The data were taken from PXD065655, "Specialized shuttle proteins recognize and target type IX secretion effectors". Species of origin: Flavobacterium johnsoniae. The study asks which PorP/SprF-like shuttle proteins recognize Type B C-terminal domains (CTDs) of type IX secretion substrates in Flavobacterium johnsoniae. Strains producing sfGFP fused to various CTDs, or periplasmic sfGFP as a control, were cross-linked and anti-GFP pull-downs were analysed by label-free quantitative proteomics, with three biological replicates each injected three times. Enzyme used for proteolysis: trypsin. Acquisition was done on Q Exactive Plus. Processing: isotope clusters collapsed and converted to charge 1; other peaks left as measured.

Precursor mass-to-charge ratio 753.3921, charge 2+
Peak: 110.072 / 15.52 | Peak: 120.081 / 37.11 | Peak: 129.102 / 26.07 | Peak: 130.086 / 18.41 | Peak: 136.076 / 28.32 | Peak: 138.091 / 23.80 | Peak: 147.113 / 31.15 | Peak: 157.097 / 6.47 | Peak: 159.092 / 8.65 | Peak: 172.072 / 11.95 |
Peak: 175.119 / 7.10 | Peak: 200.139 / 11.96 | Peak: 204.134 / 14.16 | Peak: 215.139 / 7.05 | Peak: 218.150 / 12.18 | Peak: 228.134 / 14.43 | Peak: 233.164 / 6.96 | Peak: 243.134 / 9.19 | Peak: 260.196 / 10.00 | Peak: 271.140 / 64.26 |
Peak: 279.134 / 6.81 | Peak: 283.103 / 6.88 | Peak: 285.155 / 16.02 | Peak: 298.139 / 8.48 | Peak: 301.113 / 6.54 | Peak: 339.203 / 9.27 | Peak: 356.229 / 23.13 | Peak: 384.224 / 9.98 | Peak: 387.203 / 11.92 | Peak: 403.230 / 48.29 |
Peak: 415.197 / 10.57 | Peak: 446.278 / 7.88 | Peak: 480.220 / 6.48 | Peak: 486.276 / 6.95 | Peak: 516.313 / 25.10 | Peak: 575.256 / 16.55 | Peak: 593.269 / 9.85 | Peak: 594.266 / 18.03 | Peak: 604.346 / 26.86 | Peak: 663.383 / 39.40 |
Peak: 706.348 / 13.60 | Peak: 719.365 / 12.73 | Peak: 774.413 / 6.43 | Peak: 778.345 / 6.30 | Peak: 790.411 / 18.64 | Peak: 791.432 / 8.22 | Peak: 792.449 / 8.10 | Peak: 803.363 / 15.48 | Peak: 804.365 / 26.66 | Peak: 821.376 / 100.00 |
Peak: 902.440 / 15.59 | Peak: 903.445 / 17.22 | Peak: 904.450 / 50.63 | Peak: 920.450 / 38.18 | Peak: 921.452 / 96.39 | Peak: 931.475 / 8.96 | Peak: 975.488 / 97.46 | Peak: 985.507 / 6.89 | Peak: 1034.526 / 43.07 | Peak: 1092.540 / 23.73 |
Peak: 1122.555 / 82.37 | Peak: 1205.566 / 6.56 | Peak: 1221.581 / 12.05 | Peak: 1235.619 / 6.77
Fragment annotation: y1 = 147.113, y2 = 260.196, y3 = 446.278, y5 = 604.346, y6 = 719.365, y7 = 790.411, y8 = 904.450, y9 = 975.488, y10 = 1122.555, b2 = 157.097, b3 = 271.140, b4 = 384.224, b9 = 902.440, y1-17 = 130.086, a2 = 129.102, a4 = 356.229, internal GNL = 285.155, internal NAD = 301.113, F immonium = 120.081, W immonium = 159.092, b9 isotope = 903.445
ID: VGNLFANADGTWIK
ID confidence: 99%
Alternatives: none
PTMs: none
Precursor error: +1.5 ppm
Cleavages seen: 11 of 13